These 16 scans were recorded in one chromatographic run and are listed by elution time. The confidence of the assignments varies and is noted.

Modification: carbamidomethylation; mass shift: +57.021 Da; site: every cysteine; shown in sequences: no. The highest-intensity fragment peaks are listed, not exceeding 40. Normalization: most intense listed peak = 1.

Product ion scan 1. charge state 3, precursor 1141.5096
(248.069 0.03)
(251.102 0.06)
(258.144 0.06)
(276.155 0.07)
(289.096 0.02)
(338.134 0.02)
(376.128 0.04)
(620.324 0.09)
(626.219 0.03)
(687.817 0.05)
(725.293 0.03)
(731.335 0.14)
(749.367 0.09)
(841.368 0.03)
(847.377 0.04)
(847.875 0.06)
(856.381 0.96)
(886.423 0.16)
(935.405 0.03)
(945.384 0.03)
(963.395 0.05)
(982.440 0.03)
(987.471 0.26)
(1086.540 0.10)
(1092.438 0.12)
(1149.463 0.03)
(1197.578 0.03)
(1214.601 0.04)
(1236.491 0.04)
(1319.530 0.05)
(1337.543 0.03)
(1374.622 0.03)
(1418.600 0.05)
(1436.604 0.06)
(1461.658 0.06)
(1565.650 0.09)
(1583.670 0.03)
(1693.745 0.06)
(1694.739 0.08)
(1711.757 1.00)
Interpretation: no peptide assigned

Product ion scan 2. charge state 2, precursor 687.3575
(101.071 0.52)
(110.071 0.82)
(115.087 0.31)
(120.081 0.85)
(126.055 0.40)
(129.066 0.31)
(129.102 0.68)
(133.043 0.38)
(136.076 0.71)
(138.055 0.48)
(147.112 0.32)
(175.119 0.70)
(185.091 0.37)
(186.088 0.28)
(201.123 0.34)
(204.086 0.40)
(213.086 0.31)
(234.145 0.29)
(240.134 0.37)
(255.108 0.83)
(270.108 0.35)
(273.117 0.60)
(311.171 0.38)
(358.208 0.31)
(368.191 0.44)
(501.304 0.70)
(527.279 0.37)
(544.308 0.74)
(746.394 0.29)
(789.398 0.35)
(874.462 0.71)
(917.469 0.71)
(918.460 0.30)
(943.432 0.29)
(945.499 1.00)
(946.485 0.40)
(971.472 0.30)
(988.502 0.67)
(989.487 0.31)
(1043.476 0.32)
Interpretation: GAGSIAGASASPK(+43.01)EK
Confidence in the match: fairly confident, 90%
Error: +4.2 ppm; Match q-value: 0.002
What each peak is:
a2 101.071
b2 129.066
y1-H2O 129.102
y1 147.112
b3 186.088
b4-H2O 255.108
b4 273.117
b5-H2O 368.191
y4-NH3 527.279
y4 544.308
y7 789.398
y9 917.469
y10-NH3 971.472
y10 988.502

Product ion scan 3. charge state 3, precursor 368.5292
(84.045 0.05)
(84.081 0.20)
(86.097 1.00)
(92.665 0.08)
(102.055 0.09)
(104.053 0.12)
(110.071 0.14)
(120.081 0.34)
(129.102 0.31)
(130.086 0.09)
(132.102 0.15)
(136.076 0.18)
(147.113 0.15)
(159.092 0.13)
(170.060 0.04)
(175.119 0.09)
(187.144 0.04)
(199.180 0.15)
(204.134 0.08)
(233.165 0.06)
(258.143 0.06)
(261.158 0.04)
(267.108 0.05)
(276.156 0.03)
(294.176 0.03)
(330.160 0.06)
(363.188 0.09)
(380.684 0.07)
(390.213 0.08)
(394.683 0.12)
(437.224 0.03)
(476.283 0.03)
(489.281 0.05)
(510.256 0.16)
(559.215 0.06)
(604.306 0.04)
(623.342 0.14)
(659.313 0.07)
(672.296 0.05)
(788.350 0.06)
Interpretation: TKYEHELAL
Confidence in the match: tentative, 40%
What each peak is:
E-H2O immonium 84.045
K-NH3 immonium 84.081
L/I immonium 86.097
E immonium 102.055
H immonium 110.071
y1 132.102
Y immonium 136.076
b5^2 330.160
b6^2 394.683
YEHE internal 559.215
b5 659.313
b6 788.350

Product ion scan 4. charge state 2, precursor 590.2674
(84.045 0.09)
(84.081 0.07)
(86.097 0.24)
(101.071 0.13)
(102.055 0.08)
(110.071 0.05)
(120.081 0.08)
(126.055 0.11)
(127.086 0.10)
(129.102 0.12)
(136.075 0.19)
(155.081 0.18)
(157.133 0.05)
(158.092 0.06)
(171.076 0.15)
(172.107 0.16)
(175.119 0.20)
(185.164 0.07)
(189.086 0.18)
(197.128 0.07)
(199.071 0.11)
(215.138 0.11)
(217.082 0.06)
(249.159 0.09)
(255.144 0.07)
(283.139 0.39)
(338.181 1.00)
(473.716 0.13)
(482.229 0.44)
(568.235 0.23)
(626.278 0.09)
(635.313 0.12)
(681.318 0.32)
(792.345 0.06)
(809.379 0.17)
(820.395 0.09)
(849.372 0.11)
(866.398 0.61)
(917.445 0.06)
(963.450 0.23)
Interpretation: ESPGQLS(+27.99)DYR
Confidence in the match: fairly confident, 90%
Error: -0.1 ppm; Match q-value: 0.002
What each peak is:
E-H2O immonium 84.045
L/I immonium 86.097
Q immonium 101.071
a1 102.055
PG-CO internal 127.086
Y immonium 136.075
PG internal 155.081
y1-NH3 158.092
y1 175.119
a2 189.086
b2-H2O 199.071
b2 217.082
PGQ internal 283.139
y2 338.181
y8-NH3^2 473.716
y8^2 482.229
y4 568.235
PGQLS(+27.99)D internal 626.278
y5 681.318
y6-NH3 792.345
y6 809.379
y7-NH3 849.372
y7 866.398
y8 963.450

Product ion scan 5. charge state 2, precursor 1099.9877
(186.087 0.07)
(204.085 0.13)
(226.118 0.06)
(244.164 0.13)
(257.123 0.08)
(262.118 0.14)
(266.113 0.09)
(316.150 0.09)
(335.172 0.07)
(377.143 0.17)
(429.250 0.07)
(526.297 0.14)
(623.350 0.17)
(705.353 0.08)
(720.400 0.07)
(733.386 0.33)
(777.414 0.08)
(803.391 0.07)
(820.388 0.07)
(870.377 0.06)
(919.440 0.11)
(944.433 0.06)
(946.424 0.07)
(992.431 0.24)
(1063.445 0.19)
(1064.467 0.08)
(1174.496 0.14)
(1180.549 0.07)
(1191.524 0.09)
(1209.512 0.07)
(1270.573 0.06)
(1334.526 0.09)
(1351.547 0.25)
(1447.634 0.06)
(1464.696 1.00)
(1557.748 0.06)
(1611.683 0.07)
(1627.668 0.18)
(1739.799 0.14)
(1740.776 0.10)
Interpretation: LSDAGQYLCQAGDDS(+27.99)NSNKK
Confidence in the match: doubtful, 20%
Other possibilities: LSDAGQYLCQAGDDSNS(+27.99)NKK (doubtful, 20%)
What each peak is for the first candidate:
AGQ internal 257.123
b3 316.150
y6 705.353
y7 820.388
y9 992.431
y11-NH3 1174.496
y11 1191.524
y12-NH3 1334.526
y12 1351.547
y13-NH3 1447.634

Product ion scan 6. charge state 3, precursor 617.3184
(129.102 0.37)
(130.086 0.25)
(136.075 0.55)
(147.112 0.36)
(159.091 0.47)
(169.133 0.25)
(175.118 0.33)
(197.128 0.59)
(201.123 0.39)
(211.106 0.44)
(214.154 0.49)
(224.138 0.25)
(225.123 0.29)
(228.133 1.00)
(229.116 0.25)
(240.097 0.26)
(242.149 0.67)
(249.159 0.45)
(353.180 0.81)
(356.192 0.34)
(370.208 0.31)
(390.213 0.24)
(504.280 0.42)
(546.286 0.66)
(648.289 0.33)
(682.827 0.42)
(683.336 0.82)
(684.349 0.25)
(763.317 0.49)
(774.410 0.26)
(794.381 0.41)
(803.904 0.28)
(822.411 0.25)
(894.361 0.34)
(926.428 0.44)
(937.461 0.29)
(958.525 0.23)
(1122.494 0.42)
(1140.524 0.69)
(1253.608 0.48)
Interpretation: VQQLQIS(+27.99)VDQHGDNLK
Confidence in the match: fairly confident, 90%
Error: +0.2 ppm; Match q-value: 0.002
What each peak is:
y1-H2O 129.102
y1-NH3 130.086
y1 147.112
b2-NH3 211.106
b2 228.133
b3 356.192
QQL internal 370.208
y5 546.286
y12-NH3^2 682.827
y7-NH3 794.381
y8 926.428
y10 1140.524
y11 1253.608

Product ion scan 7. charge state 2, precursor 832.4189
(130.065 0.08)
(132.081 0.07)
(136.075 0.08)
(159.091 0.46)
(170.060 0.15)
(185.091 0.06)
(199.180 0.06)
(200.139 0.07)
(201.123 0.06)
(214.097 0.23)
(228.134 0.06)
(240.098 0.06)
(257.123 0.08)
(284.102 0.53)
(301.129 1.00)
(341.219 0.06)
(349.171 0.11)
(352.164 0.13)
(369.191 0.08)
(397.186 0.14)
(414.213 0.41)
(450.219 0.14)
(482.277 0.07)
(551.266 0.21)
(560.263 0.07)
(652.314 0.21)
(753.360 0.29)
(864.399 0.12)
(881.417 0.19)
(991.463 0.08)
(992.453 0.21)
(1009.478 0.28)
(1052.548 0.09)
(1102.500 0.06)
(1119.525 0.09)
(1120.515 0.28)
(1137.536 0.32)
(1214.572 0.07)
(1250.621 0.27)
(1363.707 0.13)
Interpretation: WNLLQQQTTTTSS(+27.99)K
Confidence in the match: tentative, 45%
Other possibilities: WNLLQQQTTTTS(+27.99)SK (tentative, 45%)
What each peak is for the first candidate:
W immonium 159.091
NL-CO internal 200.139
NL internal 228.134
QQ internal 257.123
b2-NH3 284.102
b2 301.129
NLL internal 341.219
y3 349.171
b3-NH3 397.186
b3 414.213
y4 450.219
y5 551.266
y10-H2O^2 560.263
y6 652.314
y7 753.360
y8-NH3 864.399
y8 881.417
y9-H2O 991.463
y9-NH3 992.453
y9 1009.478
y10-H2O 1119.525
y10-NH3 1120.515
y10 1137.536
y11 1250.621
y12 1363.707

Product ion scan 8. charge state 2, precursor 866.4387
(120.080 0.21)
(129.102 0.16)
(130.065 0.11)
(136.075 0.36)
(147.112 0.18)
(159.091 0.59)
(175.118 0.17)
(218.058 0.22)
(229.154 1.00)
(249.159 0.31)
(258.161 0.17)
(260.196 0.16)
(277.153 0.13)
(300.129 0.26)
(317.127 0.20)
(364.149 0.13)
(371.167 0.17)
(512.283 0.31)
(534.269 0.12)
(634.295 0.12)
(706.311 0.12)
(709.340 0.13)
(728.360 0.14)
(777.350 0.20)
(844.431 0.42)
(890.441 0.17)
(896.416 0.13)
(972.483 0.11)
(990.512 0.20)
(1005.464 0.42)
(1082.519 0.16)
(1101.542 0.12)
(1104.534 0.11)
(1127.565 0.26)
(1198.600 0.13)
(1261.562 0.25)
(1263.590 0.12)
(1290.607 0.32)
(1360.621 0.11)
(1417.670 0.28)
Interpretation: YLWAAHTS(+27.99)TLADNIK
Confidence in the match: doubtful, 15%
Other possibilities: YLWAAHT(+27.99)STLADNIK (doubtful, 10%); YLWAAHTST(+27.99)LADNIK (doubtful, 10%)
What each peak is for the first candidate:
y1-H2O 129.102
Y immonium 136.075
y1 147.112
W immonium 159.091
a2 249.159
y2 260.196
b2 277.153
b4 534.269
y13^2 728.360
y9 990.512
y10 1127.565
y11 1198.600

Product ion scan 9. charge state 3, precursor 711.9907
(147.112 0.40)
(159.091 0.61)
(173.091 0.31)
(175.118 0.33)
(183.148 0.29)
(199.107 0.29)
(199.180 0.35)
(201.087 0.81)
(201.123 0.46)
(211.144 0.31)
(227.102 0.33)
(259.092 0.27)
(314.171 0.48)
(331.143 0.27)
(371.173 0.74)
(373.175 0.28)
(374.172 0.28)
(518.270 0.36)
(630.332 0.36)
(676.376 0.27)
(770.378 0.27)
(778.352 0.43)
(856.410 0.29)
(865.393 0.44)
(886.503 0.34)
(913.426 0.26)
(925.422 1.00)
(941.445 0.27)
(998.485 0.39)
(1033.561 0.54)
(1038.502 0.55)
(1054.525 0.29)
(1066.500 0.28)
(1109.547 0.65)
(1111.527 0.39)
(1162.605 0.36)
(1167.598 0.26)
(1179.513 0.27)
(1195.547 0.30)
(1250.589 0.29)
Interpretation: EEFCGLLSSPTGPLS(+27.99)SCHK
Confidence in the match: doubtful, 20%
Other possibilities: EEFCGLLSSPTGPLSS(+27.99)CHK (doubtful, 20%)
What each peak is for the first candidate:
y1 147.112
b2 259.092
y6-H2O^2 371.173
y7 856.410
y8 913.426
y10 1111.527

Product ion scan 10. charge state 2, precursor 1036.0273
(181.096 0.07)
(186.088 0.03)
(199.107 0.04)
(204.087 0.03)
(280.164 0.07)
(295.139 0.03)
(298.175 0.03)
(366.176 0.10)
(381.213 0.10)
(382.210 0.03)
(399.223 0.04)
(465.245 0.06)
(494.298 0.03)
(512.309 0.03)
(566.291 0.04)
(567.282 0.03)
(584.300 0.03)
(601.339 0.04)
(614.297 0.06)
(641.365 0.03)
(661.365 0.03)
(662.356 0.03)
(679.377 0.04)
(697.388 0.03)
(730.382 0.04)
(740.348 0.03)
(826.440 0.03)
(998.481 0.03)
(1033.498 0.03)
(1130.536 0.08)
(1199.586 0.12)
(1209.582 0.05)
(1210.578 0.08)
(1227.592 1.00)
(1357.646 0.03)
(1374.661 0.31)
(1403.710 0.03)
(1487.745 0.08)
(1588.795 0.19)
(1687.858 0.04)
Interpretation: no confident match

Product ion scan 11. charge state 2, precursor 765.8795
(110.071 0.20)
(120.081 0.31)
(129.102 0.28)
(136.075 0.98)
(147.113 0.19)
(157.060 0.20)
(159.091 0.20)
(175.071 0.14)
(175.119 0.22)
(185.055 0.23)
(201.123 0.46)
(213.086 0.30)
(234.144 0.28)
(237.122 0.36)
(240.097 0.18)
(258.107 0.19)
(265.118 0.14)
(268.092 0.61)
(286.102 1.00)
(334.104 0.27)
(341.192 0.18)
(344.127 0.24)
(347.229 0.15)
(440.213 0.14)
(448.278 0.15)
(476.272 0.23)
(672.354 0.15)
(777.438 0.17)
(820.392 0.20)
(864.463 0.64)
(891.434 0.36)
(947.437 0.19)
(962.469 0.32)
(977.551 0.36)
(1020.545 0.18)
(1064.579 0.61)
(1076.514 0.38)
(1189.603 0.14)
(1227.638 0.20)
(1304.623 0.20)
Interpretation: DSTYSLSS(+27.99)TLTLSK
Confidence in the match: doubtful, 35%
Other possibilities: DSTYSLSSTLT(+27.99)LSK (doubtful, 25%); DSTYSLSST(+27.99)LTLSK (doubtful, 20%)
What each peak is for the first candidate:
y1-H2O 129.102
Y immonium 136.075
y1 147.113
a2 175.071
b2-H2O 185.055
SL internal 201.123
y2 234.144
TY-CO internal 237.122
TY internal 265.118
b3-H2O 286.102
y3 347.229
y4 448.278
y7 777.438
y8 864.463
y9 977.551
y10 1064.579
y11 1227.638

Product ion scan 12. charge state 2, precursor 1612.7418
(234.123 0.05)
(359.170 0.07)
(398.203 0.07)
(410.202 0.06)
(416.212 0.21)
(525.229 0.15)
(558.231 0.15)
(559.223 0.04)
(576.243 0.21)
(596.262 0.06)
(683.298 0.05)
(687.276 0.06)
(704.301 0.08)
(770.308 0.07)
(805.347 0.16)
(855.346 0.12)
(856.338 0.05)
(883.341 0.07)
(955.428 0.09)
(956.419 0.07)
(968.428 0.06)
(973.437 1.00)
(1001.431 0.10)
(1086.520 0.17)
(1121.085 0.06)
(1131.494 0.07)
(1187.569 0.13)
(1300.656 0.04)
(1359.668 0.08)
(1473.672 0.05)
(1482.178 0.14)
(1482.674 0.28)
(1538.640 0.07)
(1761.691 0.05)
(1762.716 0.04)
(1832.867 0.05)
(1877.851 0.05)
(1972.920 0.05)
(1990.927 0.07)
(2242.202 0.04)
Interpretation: NFPPSQDASGDLYTTS(+27.99)SQLTLPATQCPDGK
Confidence in the match: doubtful, 10%
Other possibilities: NFPPSQDASGDLYTTSS(+27.99)QLTLPATQCPDGK (doubtful, 10%); NFPPSQDASGDLYTT(+27.99)SSQLTLPATQCPDGK (doubtful, 5%); NFPPSQDASGDLYT(+27.99)TSSQLTLPATQCPDGK (doubtful, 5%)
What each peak is for the first candidate:
a2 234.123
b3 359.170
y4-H2O 398.203
PPSQ internal 410.202
y4 416.212
PPSQD internal 525.229
y5-H2O 558.231
y5 576.243
PPSQDA internal 596.262
y6-NH3 687.276
y6 704.301
y7 805.347
y9-H2O 955.428
y9-NH3 956.419
y9 973.437
b10 1001.431
y10 1086.520
y11 1187.569
y12 1300.656
y28-NH3^2 1473.672
y28^2 1482.178
y28^2 13C 1482.674
y17 1832.867

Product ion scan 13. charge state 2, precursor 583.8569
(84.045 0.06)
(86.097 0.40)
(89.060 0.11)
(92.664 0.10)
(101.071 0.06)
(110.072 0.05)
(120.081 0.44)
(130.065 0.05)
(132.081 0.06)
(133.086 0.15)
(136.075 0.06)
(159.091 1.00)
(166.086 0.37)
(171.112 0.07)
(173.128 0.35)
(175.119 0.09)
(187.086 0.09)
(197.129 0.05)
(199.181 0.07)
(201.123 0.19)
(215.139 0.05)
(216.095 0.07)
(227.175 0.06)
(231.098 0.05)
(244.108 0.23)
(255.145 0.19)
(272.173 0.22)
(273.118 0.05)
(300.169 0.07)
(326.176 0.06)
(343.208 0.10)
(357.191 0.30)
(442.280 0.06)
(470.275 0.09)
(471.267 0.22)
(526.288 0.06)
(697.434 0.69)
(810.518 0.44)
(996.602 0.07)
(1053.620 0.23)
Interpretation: IGWLLLQAPR
Confidence in the match: confident, 99%
Error: +1.8 ppm; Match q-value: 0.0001
What each peak is:
Q-NH3 immonium 84.045
L/I immonium 86.097
Q immonium 101.071
W immonium 159.091
b2 171.112
y1 175.119
LL-CO internal 199.181
LL internal 227.175
GW internal 244.108
y2-NH3 255.145
y2 272.173
WL internal 300.169
y3 343.208
b3 357.191
a4 442.280
b4 470.275
y4 471.267
y6 697.434
y7 810.518
y8 996.602
y9 1053.620

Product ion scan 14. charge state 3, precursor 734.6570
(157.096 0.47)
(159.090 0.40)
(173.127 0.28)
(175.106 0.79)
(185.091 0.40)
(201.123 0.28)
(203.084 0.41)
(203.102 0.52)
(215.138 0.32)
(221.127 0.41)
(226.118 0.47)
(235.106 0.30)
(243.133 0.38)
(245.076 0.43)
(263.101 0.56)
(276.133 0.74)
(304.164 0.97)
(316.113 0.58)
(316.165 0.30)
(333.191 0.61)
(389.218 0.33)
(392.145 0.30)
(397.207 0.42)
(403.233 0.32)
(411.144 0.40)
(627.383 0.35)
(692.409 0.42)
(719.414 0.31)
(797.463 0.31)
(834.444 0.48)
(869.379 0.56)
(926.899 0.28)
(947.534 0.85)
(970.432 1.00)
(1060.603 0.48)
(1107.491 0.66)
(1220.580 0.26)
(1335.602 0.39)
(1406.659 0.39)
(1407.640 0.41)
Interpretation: TTFDEAMADLHTLS(+27.99)EDSYK
Confidence in the match: tentative, 45%
Other possibilities: TTFDEAMADLHT(+27.99)LSEDSYK (tentative, 40%)
What each peak is for the first candidate:
a2 175.106
b2-H2O 185.091
b2 203.102
DEA internal 316.113
FDE internal 392.145
y3 397.207
y7 869.379
y16^2 926.899
y8 970.432
y9 1107.491
y10 1220.580
y11 1335.602

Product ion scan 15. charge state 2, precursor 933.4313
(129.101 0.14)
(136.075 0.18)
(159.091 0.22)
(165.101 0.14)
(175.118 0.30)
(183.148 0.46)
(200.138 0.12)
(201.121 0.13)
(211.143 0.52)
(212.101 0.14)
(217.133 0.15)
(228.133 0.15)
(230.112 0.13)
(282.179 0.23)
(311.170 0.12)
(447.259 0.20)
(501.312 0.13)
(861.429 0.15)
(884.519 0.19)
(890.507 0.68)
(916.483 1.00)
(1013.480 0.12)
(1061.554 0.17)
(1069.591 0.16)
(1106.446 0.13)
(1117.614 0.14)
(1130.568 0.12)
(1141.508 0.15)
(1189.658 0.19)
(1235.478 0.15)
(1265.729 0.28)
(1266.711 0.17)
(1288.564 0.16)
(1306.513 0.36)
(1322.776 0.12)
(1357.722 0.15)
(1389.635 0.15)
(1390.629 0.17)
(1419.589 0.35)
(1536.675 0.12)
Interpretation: GETFSCMVGHEALPLAF
Confidence in the match: leaning, 70%
What each peak is:
y4 447.259
b11 1235.478
b12 1306.513
b13 1419.589

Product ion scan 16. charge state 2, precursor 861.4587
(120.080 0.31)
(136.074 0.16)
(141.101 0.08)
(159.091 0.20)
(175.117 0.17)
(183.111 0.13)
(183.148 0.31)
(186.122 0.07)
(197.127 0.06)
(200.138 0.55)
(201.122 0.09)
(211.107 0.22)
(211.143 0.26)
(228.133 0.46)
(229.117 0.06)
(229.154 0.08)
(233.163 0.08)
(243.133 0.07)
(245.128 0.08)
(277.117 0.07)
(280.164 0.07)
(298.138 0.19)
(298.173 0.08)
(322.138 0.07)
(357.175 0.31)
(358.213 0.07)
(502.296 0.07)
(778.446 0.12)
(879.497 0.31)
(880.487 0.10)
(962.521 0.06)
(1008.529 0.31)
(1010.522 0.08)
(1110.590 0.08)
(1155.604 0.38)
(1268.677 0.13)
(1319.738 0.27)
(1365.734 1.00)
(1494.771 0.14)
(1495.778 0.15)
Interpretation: NLEPLFETYLS(+27.99)VLR
Confidence in the match: fairly confident, 85%
Error: -0.4 ppm; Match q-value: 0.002
What each peak is:
F immonium 120.080
Y immonium 136.074
y1 175.117
PL-CO internal 183.148
a2 200.138
LS(+27.99)-CO internal 201.122
b2-NH3 211.107
PL internal 211.143
b2 228.133
LS(+27.99) internal 229.117
LE internal 243.133
FE internal 277.117
b3 357.175
PLF internal 358.213
y4 502.296
y6 778.446
y7 879.497
y8 1008.529
y9 1155.604
y10 1268.677
y11 1365.734
y12 1494.771
y12 13C 1495.778

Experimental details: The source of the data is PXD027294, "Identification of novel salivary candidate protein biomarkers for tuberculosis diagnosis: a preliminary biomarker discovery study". Species of origin: Homo sapiens. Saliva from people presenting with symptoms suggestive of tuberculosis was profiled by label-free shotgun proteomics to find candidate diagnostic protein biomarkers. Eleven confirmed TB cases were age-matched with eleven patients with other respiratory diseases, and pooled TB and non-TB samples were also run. Sample details: material: saliva. Cleaved with trypsin. The fragmentation method was HCD, and the measurements were made on Q Exactive.